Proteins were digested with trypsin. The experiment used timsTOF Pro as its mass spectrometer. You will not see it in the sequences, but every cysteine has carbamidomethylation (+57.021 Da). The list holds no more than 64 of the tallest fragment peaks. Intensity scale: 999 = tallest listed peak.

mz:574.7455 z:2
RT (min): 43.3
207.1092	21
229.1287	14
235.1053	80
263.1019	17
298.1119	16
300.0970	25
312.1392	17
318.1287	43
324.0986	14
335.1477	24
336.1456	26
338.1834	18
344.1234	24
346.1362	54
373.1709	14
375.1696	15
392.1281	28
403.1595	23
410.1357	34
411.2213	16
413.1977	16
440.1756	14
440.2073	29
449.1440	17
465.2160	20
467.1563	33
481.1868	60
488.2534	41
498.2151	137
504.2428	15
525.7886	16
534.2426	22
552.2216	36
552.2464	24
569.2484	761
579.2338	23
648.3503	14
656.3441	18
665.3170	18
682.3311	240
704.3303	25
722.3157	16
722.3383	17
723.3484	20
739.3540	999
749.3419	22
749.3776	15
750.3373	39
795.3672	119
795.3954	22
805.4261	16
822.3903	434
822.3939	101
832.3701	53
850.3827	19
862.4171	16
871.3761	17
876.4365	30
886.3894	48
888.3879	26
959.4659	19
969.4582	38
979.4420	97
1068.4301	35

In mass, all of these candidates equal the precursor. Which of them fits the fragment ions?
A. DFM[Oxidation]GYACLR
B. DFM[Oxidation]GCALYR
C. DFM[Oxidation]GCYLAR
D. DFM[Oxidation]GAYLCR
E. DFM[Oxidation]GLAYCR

Candidate E. The matched b and y ions number 6 for A, 7 for B, 6 for C, 7 for D and 9 for E.

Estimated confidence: 0.99
Peak identities: 335.15 is y2; 498.22 is y3; 569.25 is y4; 682.33 is y5; 739.35 is y6; 886.39 is y7; 263.10 is b2; 410.14 is b3; 467.16 is b4; 481.19 is y3-NH3; 552.22 is y4-NH3; 822.39 is y7-CH4SO; 969.46 is y8-CH4SO; 346.14 is b3-CH4SO; 392.13 is b3-H2O; 403.16 is b4-CH4SO; 449.14 is b4-H2O; 235.11 is a2; 324.10 is YC internal; 465.22 is FM[Oxidation]GL internal